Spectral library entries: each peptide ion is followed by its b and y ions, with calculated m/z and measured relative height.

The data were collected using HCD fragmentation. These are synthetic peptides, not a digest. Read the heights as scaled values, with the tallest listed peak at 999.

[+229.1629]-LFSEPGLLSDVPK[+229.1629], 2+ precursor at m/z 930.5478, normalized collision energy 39
<pre>
    343.2543	370 = b1
    376.2757	200 = y1
    473.3285	999 = y2
    490.3227	200 = b2
    572.3969	260 = y3
    577.3547	170 = b3
    687.4238	30 = y4
    706.3973	310 = b4
    774.4559	60 = y5
    803.4501	20 = b5
    860.4716	60 = b6
    887.5400	30 = y6
    973.5556	60 = b7
    1000.6240	10 = y7
    1086.6396	30 = b8
    1154.6982	80 = y9
    1288.6986	90 = b10
    1370.7728	10 = y11
    1387.7671	20 = b11
</pre>

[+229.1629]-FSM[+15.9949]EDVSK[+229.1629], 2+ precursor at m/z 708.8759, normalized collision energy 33
<pre>
    376.2757	350 = y1
    377.2386	609 = b1
    463.3078	380 = y2
    464.2707	250 = b2
    562.3762	999 = y3
    611.3060	60 = b3
    740.3486	70 = b4
    806.4457	180 = y5
    855.3756	340 = b5
    953.4811	40 = y6
    954.4440	100 = b6
    1040.5132	140 = y7
</pre>

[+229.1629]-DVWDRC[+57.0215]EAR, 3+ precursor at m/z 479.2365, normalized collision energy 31
<pre>
    175.1190	370 = y1
    246.1561	999 = y2
    268.1183	50 = y4++
    345.1971	440 = b1
    346.1689	939 = y5++
    375.1987	100 = y3
    403.6823	30 = y6++
    444.2656	420 = b2
    451.2401	180 = b5++
    496.7220	50 = y7++
    531.2554	100 = b6++
    535.2293	290 = y4
    546.2562	639 = y8++
    595.7767	979 = b7++
    630.3448	130 = b3
    631.2953	310 = b8++
    745.3718	370 = b4
</pre>

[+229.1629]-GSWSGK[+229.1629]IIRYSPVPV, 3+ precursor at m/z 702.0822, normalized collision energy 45
<pre>
    118.0863	10 = y1
    215.1390	999 = y2
    287.1917	100 = b1
    374.2237	120 = b2
    522.3160	20 = y9++
    531.3109	320 = b6++
    560.3030	70 = b3
    587.8528	250 = b7++
    644.3949	130 = b8++
    647.3350	60 = b4
    700.9450	20 = y10++
    704.3565	30 = b5
    803.9771	40 = b10++
    817.4567	70 = y7
    847.4932	20 = b11++
    896.0195	20 = b12++
    945.5537	20 = b13++
    1043.6248	10 = y9
    1061.6144	30 = b6
    1174.6985	10 = b7
</pre>

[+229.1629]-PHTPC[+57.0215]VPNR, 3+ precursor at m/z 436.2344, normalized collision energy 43
<pre>
    175.1190	999 = y1
    193.6110	40 = y3++
    232.6446	400 = b2++
    283.1684	110 = b3++
    289.1619	80 = y2
    327.2230	80 = b1
    331.6948	30 = b4++
    371.6869	60 = y6++
    386.2146	859 = y3
    464.2819	669 = b2
    485.2831	350 = y4
    565.3296	130 = b3
    645.3137	500 = y5
    742.3665	320 = y6
</pre>

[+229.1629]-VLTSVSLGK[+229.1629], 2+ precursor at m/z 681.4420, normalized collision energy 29
<pre>
    329.2386	939 = b1
    376.2757	160 = y1
    433.2972	470 = y2
    442.3227	649 = b2
    543.3704	340 = b3
    546.3813	210 = y3
    630.4024	300 = b4
    633.4133	719 = y4
    729.4708	529 = b5
    732.4817	260 = y5
    816.5028	240 = b6
    819.5137	440 = y6
    920.5614	669 = y7
    929.5869	150 = b7
    986.6083	110 = b8
    1033.6455	999 = y8
</pre>

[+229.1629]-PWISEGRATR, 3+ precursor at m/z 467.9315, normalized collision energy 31
<pre>
    175.1190	400 = y1
    280.6668	999 = y5++
    513.3023	400 = b2
    614.3378	200 = b9++
    626.3864	200 = b3
    713.4184	100 = b4
    842.4610	300 = b5
</pre>

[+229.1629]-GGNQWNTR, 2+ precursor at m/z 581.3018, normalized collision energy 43
<pre>
    175.1190	729 = y1
    276.1666	130 = y2
    287.1917	100 = b1
    344.2131	90 = b2
    390.2096	110 = y3
    458.2561	360 = b3
    576.2889	110 = y4
    586.3146	999 = b4
    704.3475	90 = y5
    772.3940	200 = b5
    818.3904	60 = y6
    875.4119	60 = y7
    886.4369	200 = b6
</pre>